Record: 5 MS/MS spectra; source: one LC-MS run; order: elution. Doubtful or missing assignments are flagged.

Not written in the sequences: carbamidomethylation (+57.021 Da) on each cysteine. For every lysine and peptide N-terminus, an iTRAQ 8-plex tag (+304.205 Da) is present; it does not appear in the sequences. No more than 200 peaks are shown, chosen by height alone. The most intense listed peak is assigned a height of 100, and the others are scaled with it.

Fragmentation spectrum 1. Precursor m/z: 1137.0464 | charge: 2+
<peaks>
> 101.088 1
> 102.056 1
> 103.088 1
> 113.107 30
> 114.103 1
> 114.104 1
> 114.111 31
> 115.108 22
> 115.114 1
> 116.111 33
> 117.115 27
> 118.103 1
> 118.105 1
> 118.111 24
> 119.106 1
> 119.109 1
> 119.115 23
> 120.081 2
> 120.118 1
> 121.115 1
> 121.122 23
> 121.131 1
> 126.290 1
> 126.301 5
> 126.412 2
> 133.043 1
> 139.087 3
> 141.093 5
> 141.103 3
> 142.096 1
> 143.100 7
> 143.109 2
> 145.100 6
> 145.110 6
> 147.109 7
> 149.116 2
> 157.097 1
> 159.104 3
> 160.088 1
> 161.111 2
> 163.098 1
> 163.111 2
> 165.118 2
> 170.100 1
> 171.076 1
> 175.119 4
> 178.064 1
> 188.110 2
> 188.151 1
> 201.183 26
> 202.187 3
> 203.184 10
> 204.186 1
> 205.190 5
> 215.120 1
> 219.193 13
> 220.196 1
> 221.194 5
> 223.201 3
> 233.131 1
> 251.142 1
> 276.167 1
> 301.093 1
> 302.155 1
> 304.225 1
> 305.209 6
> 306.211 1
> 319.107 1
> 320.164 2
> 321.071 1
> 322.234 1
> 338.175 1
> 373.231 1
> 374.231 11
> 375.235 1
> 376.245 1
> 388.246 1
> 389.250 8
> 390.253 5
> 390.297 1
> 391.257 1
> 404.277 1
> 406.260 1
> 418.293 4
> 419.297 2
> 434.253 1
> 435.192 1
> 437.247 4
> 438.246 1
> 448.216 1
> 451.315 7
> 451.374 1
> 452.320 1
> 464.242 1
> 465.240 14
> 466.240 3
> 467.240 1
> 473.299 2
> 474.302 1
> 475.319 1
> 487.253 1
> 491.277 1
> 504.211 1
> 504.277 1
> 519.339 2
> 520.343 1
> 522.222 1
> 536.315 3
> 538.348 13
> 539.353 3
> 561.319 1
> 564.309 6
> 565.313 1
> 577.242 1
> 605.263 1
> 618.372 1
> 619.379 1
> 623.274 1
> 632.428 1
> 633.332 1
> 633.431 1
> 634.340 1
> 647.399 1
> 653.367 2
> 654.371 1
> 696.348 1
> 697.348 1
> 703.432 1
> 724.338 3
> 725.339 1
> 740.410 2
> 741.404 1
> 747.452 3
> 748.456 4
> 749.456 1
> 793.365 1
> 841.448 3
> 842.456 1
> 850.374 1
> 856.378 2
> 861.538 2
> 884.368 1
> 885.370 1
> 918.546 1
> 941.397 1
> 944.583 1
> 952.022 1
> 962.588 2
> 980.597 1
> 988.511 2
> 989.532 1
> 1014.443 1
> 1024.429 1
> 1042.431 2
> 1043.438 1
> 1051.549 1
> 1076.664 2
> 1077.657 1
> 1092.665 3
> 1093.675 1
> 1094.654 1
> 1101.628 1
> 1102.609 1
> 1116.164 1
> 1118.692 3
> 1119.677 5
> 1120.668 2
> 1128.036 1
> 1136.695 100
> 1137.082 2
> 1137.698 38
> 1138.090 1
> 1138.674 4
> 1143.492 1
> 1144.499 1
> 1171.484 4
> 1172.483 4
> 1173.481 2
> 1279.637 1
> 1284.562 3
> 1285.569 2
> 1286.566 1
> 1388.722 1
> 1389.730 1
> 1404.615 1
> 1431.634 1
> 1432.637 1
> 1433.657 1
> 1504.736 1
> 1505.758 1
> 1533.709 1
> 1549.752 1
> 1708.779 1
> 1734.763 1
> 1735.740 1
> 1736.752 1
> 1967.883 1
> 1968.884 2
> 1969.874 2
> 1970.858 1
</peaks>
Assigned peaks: y1 +K at 451.315; y2 +S at 538.348; y3 +D at 653.367; y4 +S at 740.410; y5 +T at 841.448; y6 +F at 988.511; y7 +L at 1101.628; y10 +GTE at 1388.722; y12 +CC at 1708.779; b1 +C at 465.240; b2 +V at 564.309; b3 +C at 724.338; b4 +C at 884.368; b5 +G at 941.397; b6 +T at 1042.431; b7 +E at 1171.484; b8 +L at 1284.562; b9 +F at 1431.634; b12 +TSD at 1734.763; b6-H2O at 1024.429; a1 at 437.247; a2 at 536.315; a3 at 696.348; a4 at 856.378; a6 at 1014.443; precursor-NH3^2 at 1128.036; int(CGT-H2O) at 301.093; int(CGT) at 319.107; immonium E at 102.056; immonium C(cam) at 133.043; cleaved tag at 305.209; reporter at 113.107; reporter at 114.103; reporter at 114.104; reporter at 114.111; reporter at 115.108; reporter at 115.114; reporter at 116.111; reporter at 117.115; reporter at 118.103; reporter at 118.105; reporter at 118.111; reporter at 119.106; reporter at 119.109; reporter at 119.115; reporter at 120.118; reporter at 121.115; reporter at 121.122; cleaved tag iso1 at 306.211; a1 iso1 at 438.246; y1 iso1 at 452.320; b1 iso1 at 466.240; b1 iso2 at 467.240; y2 iso1 at 539.353; b2 iso1 at 565.313; y3 iso1 at 654.371; a3 iso1 at 697.348; b3 iso1 at 725.339; y5 iso1 at 842.456; b4 iso1 at 885.370; b6 iso1 at 1043.438; b7 iso1 at 1172.483; b7 iso2 at 1173.481; b8 iso1 at 1285.569; b8 iso2 at 1286.566; y10 iso1 at 1389.730; b9 iso1 at 1432.637
Putative peptide: CVCCGTELFTSDSK picked at isotope +1
Reliability: firm
Share of listed intensity explained: 45% | Bond coverage: 13 of 13 | Measured neutral mass: 2272.078 Da (M+1 peak) | Order not shown by the fragments: none

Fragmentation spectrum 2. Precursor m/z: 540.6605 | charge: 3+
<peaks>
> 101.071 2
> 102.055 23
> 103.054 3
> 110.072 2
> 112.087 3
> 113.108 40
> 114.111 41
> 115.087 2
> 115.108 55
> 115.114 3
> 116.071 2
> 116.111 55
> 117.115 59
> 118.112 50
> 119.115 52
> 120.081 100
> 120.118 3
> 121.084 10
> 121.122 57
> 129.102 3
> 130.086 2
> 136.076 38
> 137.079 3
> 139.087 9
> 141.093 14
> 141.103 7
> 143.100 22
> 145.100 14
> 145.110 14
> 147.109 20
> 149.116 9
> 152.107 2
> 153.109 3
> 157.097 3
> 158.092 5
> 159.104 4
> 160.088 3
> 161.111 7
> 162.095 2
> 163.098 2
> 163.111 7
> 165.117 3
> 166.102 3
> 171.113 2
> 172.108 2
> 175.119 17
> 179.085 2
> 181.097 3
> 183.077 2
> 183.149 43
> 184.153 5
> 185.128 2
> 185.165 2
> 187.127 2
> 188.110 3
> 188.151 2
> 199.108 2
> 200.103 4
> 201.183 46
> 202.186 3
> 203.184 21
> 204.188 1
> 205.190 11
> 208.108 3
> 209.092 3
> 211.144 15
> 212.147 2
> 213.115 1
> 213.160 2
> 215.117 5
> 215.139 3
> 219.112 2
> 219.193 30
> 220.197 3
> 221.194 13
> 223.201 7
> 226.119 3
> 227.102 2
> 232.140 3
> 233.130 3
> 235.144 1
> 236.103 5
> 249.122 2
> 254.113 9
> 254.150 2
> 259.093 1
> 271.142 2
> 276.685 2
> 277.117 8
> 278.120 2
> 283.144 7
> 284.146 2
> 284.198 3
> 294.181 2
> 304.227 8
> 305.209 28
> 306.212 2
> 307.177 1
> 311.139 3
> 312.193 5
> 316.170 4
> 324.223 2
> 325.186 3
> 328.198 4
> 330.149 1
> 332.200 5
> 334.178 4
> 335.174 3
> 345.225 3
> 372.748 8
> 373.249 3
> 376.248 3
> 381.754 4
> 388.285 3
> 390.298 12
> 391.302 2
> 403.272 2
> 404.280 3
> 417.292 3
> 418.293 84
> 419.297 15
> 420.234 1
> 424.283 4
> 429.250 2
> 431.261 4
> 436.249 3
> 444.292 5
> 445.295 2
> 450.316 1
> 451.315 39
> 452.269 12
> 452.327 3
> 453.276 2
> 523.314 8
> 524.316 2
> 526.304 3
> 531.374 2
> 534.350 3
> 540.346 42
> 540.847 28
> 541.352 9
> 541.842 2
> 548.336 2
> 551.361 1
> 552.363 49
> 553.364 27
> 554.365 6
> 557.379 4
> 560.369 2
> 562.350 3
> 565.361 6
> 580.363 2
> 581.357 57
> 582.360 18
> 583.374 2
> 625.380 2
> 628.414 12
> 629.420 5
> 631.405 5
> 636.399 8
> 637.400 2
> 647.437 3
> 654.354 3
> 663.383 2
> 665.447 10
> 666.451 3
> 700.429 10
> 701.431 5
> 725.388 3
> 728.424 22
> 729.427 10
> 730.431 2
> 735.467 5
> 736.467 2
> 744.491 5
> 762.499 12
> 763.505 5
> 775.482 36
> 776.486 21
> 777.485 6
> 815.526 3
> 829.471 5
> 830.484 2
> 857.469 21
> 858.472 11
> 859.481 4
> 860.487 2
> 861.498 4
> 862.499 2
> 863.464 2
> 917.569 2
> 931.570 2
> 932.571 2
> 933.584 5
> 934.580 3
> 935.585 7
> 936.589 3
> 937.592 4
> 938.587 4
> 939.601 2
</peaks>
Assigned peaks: y1 +K at 451.315; y2 +T at 552.363; y2^2 at 276.685; y3 +L at 665.447; y4 +P at 762.499; y4^2 at 381.754; b1 +L at 418.293; b2 +Y at 581.357; b3 +F at 728.424; b4 +E at 857.469; y2-H2O at 534.350; y3-H2O at 647.437; y3-H2O^2 at 324.223; y4-H2O at 744.491; y4-H2O^2 at 372.748; a1 at 390.298; a3 at 700.429; a4 at 829.471; int(PLT-H2O) at 294.181; int(PLT) at 312.193; immonium E at 102.055; immonium Y at 136.076; cleaved tag at 305.209; reporter at 113.108; reporter at 114.111; reporter at 115.108; reporter at 115.114; reporter at 116.111; reporter at 117.115; reporter at 118.112; reporter at 119.115; reporter at 120.118; reporter at 121.122; immonium Y iso1 at 137.079; cleaved tag iso1 at 306.212; y4-H2O^2 iso1 at 373.249; a1 iso1 at 391.302; b1 iso1 at 419.297; y2 iso1 at 553.364; y2 iso2 at 554.365; b2 iso1 at 582.360; y3 iso1 at 666.451; a3 iso1 at 701.431; b3 iso1 at 729.427; b3 iso2 at 730.431; y4 iso1 at 763.505; b4 iso1 at 858.472; b4 iso2 at 859.481; b4 iso3 at 860.487
Putative peptide: LYFEPLTK picked at isotope +1
Reliability: firm
Share of listed intensity explained: 50% | Bond coverage: 7 of 7 | Measured neutral mass: 1618.960 Da (M+1 peak) | Order not shown by the fragments: none

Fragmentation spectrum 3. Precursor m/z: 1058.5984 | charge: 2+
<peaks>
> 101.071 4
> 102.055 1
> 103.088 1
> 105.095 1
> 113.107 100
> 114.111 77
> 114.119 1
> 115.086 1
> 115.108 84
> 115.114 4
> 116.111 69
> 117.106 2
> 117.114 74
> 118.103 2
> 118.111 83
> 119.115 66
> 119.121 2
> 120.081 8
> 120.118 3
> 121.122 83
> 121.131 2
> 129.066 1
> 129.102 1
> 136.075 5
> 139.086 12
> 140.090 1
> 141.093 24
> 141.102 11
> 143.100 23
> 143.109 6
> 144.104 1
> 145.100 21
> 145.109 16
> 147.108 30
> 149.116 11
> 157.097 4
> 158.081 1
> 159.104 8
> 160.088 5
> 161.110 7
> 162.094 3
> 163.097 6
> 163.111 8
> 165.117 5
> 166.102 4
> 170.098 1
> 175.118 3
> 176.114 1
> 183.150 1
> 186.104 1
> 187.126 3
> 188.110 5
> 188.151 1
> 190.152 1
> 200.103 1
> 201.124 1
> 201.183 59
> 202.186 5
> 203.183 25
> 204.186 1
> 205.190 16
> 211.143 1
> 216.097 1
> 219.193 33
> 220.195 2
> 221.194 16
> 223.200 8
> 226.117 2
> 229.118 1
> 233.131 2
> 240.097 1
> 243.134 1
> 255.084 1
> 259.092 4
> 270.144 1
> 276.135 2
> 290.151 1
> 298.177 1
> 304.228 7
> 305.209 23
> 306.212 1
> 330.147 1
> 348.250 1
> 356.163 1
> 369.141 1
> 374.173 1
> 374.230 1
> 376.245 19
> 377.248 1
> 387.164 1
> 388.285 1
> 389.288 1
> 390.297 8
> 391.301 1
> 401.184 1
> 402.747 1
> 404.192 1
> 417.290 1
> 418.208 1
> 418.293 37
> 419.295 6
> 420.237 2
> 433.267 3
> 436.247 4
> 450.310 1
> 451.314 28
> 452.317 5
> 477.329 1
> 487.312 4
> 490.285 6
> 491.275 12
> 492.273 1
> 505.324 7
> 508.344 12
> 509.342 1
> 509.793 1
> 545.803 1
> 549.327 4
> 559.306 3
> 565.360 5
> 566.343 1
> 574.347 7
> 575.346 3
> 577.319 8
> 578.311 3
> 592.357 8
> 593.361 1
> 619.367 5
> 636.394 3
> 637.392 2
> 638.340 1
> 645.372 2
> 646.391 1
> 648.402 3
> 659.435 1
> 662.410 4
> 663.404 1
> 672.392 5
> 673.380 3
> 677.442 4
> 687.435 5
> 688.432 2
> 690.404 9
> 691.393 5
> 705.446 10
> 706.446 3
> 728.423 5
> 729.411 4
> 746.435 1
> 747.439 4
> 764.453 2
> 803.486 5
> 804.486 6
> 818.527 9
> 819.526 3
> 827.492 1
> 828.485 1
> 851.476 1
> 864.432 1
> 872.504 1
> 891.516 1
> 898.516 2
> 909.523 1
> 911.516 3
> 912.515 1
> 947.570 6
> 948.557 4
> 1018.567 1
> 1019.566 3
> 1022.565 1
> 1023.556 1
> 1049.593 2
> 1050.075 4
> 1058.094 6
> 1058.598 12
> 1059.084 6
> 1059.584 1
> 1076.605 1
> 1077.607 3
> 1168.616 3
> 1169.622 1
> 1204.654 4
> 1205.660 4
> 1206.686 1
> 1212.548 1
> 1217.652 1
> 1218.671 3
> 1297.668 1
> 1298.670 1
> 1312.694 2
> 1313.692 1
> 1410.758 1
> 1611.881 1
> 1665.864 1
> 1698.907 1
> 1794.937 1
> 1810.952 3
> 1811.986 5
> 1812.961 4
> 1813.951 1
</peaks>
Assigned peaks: y1 +K at 451.314; y2 +N at 565.360; y3 +Y at 728.423; y4 +V at 827.492; y5 +A at 898.516; y7^2 +AQ at 549.327; y10 +SGA at 1312.694; b1 +A at 376.245; b2 +N(deam) at 491.275; b3 +S at 578.311; b4 +L at 691.393; b5 +I at 804.486; b6 +S at 891.516; b8 +GA at 1019.566; b10 +AQ at 1218.671; b14 at 1665.864; b4-H2O at 673.380; a1 at 348.250; precursor-H2O^2 at 1049.593; precursor-NH3^2 at 1050.075; precursor^2 at 1058.598; immonium Q at 101.071; immonium Y at 136.075; reporter at 113.107; reporter at 114.111; reporter at 114.119; reporter at 115.108; reporter at 115.114; reporter at 116.111; reporter at 117.106; reporter at 117.114; reporter at 118.103; reporter at 118.111; reporter at 119.115; reporter at 119.121; reporter at 120.118; reporter at 121.122; b1 iso1 at 377.248; y1 iso1 at 452.317; y10 iso1 at 1313.692
Putative peptide: AN(deam)SLISGAAQAVYNK
Reliability: speculative
Could also be: ANSLISGAAQ(deam)AVYNK (speculative); ANSLISGAAQAVYNK picked at isotope +1 (speculative)
Measured neutral mass: 2115.182 Da

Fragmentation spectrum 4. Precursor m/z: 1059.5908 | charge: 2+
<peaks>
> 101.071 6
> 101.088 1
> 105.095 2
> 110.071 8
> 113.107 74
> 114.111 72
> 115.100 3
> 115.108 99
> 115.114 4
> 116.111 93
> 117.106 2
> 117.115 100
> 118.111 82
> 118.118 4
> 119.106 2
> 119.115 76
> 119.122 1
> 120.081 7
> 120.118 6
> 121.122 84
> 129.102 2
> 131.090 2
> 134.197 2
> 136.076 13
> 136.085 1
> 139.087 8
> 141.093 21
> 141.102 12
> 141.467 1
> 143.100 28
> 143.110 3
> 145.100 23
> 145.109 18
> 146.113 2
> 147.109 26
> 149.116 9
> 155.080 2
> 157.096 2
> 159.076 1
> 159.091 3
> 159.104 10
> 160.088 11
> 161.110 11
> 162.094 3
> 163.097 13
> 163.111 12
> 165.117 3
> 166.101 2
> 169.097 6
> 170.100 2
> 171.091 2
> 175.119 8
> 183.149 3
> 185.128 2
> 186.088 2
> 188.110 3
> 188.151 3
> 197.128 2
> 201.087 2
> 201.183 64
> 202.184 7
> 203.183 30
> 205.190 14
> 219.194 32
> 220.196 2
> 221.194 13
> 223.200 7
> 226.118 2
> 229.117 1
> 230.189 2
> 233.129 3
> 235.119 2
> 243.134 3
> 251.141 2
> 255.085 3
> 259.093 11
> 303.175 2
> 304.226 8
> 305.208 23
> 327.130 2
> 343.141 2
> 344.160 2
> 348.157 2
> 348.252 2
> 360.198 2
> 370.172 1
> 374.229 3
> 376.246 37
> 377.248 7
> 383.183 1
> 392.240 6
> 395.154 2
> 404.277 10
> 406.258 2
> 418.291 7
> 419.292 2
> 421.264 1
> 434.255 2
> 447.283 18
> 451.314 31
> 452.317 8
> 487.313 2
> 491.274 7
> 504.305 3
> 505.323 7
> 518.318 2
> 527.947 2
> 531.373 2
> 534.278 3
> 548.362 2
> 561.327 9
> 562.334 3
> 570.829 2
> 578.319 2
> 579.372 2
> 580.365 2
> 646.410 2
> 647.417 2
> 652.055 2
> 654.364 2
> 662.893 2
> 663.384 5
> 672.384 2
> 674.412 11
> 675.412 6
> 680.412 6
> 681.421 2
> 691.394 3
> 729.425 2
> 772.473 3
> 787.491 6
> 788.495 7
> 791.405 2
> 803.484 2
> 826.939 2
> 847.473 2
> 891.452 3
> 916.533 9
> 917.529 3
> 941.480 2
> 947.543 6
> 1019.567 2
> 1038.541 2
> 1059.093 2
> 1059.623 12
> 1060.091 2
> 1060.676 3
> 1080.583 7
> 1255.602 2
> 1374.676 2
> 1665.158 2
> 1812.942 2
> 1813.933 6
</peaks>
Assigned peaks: y1 +K at 451.314; y2 +Q at 579.372; y3 +T at 680.412; b1 +A at 376.246; b2 +A at 447.283; b3 +G at 504.305; b4 +G at 561.327; b5 +L at 674.412; b6 +L at 787.491; b7 +E at 916.533; y6-H2O at 1019.567; y12-NH3^2 at 826.939; a1 at 348.252; a5 at 646.410; immonium Q at 101.071; immonium Y at 136.076; cleaved tag at 305.208; reporter at 113.107; reporter at 114.111; reporter at 115.108; reporter at 115.114; reporter at 116.111; reporter at 117.106; reporter at 117.115; reporter at 118.111; reporter at 118.118; reporter at 119.106; reporter at 119.115; reporter at 119.122; reporter at 120.118; reporter at 121.122; b1 iso1 at 377.248; y1 iso1 at 452.317; b4 iso1 at 562.334; a5 iso1 at 647.417; b5 iso1 at 675.412; y3 iso1 at 681.421; b6 iso1 at 788.495; b7 iso1 at 917.529
Putative peptide: AAGGLLEYIEDTQK picked at isotope +2
Reliability: firm
Share of listed intensity explained: 58% | Bond coverage: 10 of 13 | Measured neutral mass: 2117.167 Da (M+2 peak) | Order not shown by the fragments: Y8-D11

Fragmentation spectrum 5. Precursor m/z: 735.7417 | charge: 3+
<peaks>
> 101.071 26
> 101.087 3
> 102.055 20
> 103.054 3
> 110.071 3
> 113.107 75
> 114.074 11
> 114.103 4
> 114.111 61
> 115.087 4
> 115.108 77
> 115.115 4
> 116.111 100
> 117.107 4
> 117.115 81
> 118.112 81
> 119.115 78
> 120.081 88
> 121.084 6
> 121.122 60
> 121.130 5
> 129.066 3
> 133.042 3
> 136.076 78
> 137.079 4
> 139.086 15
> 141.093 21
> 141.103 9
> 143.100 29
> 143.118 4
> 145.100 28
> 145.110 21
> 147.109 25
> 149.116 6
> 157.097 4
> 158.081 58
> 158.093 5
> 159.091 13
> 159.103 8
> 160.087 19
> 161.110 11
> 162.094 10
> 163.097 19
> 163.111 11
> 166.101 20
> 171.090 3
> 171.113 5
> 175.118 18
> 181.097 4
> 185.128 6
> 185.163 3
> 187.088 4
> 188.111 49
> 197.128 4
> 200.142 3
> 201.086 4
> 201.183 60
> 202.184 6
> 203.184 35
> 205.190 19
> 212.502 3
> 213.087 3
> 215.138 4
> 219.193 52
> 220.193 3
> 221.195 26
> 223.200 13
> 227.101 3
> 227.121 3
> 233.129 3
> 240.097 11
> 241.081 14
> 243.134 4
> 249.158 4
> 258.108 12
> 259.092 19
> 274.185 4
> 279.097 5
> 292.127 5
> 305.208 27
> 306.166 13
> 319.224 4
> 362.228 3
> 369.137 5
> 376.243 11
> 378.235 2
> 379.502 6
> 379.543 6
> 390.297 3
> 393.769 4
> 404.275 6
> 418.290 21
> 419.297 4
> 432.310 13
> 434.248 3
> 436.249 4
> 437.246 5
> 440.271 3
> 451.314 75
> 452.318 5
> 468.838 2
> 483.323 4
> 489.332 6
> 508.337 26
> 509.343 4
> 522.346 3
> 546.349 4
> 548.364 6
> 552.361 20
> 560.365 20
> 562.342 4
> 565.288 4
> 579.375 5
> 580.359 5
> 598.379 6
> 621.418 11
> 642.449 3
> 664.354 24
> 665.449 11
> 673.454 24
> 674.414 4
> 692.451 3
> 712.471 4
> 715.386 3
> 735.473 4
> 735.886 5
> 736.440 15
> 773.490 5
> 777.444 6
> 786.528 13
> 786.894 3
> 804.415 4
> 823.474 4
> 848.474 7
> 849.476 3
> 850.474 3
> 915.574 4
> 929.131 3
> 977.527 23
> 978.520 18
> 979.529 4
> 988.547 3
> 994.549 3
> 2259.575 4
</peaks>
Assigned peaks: y1 +K at 451.314; y2 +G at 508.337; y3 +I at 621.418; y5 +SD at 823.474; b1 +M at 436.249; b2 +E at 565.288; b3 +V at 664.354; b4 +I at 777.444; b5 +A at 848.474; b6 +E at 977.527; immonium Q at 101.071; immonium E at 102.055; immonium Y at 136.076; cleaved tag at 305.208; reporter at 113.107; reporter at 114.103; reporter at 114.111; reporter at 115.108; reporter at 115.115; reporter at 116.111; reporter at 117.107; reporter at 117.115; reporter at 118.112; reporter at 119.115; reporter at 121.122; immonium Y iso1 at 137.079; y1 iso1 at 452.318; y2 iso1 at 509.343; b5 iso1 at 849.476; b5 iso2 at 850.474
Putative peptide: MEVIAEIYQSDIGK picked at isotope +1
Reliability: firm
Share of listed intensity explained: 45% | Bond coverage: 10 of 13 | Measured neutral mass: 2204.203 Da (M+1 peak) | Order not shown by the fragments: I7-Q9, S10-D11

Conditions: Biological source: Microcystis aeruginosa. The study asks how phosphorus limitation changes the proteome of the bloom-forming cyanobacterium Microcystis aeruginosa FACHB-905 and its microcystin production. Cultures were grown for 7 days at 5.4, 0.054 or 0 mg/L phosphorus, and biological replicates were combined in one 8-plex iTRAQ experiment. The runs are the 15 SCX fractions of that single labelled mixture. Conditions of this sample: strain: FACHB-905; material: cells; medium: BG-11 with varied phosphorus; time: 7 days; mixed conditions: phosphorus 5.4 mg/L (2 replicates), 0.054 mg/L (3 replicates), 0 mg/L (3 replicates); fraction: SCX fraction 5. The digesting enzyme was trypsin. Peptides were fragmented with HCD and the spectra were recorded on Q Exactive HF.